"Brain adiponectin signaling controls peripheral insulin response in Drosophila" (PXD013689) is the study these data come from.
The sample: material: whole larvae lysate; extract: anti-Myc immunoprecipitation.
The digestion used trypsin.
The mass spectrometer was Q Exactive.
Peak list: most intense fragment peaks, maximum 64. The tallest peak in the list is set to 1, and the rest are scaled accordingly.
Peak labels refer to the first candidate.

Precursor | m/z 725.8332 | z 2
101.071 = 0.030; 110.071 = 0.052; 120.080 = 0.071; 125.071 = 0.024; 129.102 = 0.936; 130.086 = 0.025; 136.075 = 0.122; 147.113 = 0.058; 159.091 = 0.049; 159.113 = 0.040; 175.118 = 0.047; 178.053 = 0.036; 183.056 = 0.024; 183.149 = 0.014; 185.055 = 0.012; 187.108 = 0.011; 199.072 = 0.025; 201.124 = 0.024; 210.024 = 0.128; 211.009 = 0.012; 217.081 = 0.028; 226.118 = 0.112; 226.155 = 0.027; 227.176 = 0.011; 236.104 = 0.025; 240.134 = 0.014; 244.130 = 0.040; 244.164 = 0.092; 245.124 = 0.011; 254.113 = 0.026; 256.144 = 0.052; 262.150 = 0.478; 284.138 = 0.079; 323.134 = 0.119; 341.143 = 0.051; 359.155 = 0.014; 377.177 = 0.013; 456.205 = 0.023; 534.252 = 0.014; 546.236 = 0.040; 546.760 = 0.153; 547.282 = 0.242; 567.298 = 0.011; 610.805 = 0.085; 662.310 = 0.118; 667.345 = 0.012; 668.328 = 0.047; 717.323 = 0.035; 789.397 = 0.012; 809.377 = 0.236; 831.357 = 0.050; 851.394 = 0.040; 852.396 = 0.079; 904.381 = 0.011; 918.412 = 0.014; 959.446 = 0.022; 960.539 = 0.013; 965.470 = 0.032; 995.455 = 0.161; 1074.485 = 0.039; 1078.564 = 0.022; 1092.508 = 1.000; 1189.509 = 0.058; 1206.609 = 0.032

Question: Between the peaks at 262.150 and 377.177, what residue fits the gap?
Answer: Observed 115.027, residue mass 115.027, matched to aspartate (D).

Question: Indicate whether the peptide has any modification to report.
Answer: Negative.

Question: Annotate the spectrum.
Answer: 120.080 -> immonium F | 159.091 -> immonium W | 175.118 -> y1 | 226.155 -> int KP | 244.130 -> int DK | 245.124 -> y2-NH3 | 256.144 -> int PW-CO | 262.150 -> y2 | 284.138 -> int PW | 341.143 -> b3-H2O | 359.155 -> b3 | 377.177 -> y3 | 456.205 -> b4 | 546.236 -> int PWFD | 546.760 -> y9^2 | 547.282 -> y5 | 610.805 -> y10^2 | 662.310 -> y6 | 717.323 -> parent-NH3^2 | 809.377 -> y7 | 904.381 -> b7 | 995.455 -> y8 | 1074.485 -> b9 | 1092.508 -> y9 | 1189.509 -> b10

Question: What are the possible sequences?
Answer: DDKPWFDGLDSR
Probability correct: 99%

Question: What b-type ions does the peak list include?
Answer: b3, b4, b7, b9 and b10.

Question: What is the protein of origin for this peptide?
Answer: Protein smoothened (smo, P91682), residues 69 to 80.

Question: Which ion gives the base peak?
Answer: Peak m/z 1092.508 -> y9: the last 9 residues (PWFDGLDSR), charge 1+.

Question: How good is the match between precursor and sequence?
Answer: Since the calculated m/z is 725.8335, the error works out to -0.4 ppm.